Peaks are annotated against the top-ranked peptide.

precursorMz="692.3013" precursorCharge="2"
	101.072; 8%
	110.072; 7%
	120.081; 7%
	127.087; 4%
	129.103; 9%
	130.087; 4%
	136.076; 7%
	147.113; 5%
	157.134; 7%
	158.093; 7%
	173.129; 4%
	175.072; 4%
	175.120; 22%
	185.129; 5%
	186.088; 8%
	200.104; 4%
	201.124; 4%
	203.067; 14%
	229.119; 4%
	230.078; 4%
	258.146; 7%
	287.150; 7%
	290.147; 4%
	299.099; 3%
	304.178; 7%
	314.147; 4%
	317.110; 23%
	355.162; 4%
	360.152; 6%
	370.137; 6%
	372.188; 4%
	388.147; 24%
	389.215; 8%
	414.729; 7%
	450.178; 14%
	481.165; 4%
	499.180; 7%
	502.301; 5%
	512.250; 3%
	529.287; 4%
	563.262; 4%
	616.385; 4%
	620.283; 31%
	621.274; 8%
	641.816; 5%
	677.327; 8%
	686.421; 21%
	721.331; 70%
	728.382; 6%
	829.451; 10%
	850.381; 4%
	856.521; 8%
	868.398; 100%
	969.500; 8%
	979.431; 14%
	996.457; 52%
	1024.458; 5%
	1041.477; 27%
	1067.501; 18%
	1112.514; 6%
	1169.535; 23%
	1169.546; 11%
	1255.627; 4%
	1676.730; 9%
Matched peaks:
y1	175.120
y2	290.147
y3	450.178
y4	563.262
y5	620.283
y6	721.331
y7	868.398
y8	996.457
y9	1067.501
b2	203.067
b3	317.110
b4	388.147
y1-NH3	158.093
y7-H2O	850.381
y8-NH3	979.431
b3-H2O	299.099
b4-H2O	370.137
b5-NH3	499.180
a2	175.072
a4	360.152
int NA	186.088
int AQ	200.104
int DN	230.078
int NAQ	314.147
imm(Q)	101.072
imm(F)	120.081
Peptide call: SDNAQFTGLC[Carbamidomethyl]DR, high, 99%
Bonds covered: 10 of 11 | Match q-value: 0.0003 | From protein: Ribonuclease T (rnt, A0A7H8UL27) | Protein positions: 2-13 | Taxon: Enterobacter cloacae | Precursor neutral mass: 1382.588 Da

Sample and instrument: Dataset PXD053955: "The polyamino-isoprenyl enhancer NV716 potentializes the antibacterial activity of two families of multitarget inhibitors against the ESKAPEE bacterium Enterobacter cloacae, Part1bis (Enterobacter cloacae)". The specimen is from Enterobacter cloacae. Experimental condition: strain: ATCC 23355; material: cell lysate; extract: streptavidin enrichment of click-labelled proteins. For digestion, trypsin was used. The experiment used Q Exactive Plus as its mass spectrometer. Fragment m/z values are singly charged equivalents where a charge could be assigned, and as recorded otherwise.